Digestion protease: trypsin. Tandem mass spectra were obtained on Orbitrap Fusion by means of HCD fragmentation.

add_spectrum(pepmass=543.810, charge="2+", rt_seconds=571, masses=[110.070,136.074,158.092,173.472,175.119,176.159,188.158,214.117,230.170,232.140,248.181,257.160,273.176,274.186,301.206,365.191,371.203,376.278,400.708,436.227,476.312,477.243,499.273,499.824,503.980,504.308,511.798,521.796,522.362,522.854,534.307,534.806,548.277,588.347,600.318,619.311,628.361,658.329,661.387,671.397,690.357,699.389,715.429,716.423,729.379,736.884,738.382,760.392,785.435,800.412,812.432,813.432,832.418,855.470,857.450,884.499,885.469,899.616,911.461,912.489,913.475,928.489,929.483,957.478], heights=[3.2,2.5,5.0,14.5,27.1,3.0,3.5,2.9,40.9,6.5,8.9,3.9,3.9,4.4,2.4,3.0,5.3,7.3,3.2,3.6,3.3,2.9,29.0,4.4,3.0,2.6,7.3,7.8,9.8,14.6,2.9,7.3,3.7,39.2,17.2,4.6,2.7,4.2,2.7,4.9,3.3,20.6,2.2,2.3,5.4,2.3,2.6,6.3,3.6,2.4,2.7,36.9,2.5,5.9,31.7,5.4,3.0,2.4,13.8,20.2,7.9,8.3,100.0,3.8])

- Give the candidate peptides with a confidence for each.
  [+229.1629]-PGDTVNVR
Assignment confidence: 99%
Close rivals: none

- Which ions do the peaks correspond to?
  {"175.119": "y1", "274.186": "y2", "588.347": "y5", "760.392": "y7", "499.273": "b3", "600.318": "b4", "699.389": "b5", "813.432": "b6", "158.092": "y1-17", "257.160": "y2-17", "371.203": "y3-17", "671.397": "a5", "785.435": "a6", "534.806": "precursor-18^2", "230.170": "whole tag"}